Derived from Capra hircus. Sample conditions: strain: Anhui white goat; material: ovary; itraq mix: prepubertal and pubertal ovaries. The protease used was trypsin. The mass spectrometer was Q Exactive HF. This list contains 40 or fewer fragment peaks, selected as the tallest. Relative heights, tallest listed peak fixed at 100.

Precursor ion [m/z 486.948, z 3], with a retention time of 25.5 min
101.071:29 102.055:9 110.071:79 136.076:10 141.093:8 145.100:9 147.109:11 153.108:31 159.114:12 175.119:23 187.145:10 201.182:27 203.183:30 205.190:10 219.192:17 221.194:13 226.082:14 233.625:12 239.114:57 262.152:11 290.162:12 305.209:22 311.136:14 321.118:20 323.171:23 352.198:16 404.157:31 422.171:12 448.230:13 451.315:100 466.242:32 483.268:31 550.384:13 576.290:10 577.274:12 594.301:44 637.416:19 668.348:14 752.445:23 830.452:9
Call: HTLNQIDSVK(itraq8) (fairly high, 90%)
Mods: an iTRAQ 8-plex tag on K10
Theoretical neutral mass: 1457.8145 Da
Intensity explained: 51%
Measured neutral mass: 1457.822 Da
Labelled peaks:
- 101.07: imm Q
- 110.07: imm H
- 233.63: b4²⁺
- 239.11: b2
- 352.20: b3
- 448.23: b4-H2O
- 451.32: y1
- 466.24: b4
- 550.38: y2
- 576.29: b5-H2O
- 577.27: b5-NH3
- 594.30: b5
- 637.42: y3
- 752.45: y4